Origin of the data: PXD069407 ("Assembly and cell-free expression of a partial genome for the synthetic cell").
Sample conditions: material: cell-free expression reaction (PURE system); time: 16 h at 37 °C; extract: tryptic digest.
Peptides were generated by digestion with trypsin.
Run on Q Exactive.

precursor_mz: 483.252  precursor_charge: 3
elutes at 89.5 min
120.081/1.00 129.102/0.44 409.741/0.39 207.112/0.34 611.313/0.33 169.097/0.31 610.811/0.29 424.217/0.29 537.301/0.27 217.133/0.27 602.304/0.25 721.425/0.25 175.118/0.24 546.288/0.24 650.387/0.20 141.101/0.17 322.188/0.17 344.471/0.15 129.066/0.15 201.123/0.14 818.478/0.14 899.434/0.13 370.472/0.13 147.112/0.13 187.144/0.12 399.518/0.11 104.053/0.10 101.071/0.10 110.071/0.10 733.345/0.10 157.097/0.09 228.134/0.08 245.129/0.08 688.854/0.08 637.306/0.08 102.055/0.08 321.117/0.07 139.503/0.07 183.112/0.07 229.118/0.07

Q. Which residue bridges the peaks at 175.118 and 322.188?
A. The spacing comes out at 147.070. That corresponds to phenylalanine (F), residue mass 147.068.

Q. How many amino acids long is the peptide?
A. Number of residues: 13.

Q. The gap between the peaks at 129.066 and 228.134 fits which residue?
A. The spacing of 99.068 matches valine (V), whose residue mass is 99.068.

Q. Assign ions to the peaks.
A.
- 175.118: y1 +R
- 322.188: y2 +F
- 637.306: y4 +WE
- 546.288: y9 2+
- 610.811: y10 2+ +E
- 688.854: y12 2+ +GV
- 129.066: b2 +AG
- 228.134: b3 +V
- 602.304: y10-NH3 2+
- 101.071: a2
- 102.055: immonium E
- 120.081: immonium F
- 611.313: y10 2+ iso1

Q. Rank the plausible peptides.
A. AGVEAGRGLWEFR
ID confidence: confident
Further peaks fit a co-eluting peptide: FPAIIYGGK (2+), giving y1 147.112, b2 245.129, y4 424.217, y5 537.301, y6 650.387, y7 721.425, y8 818.478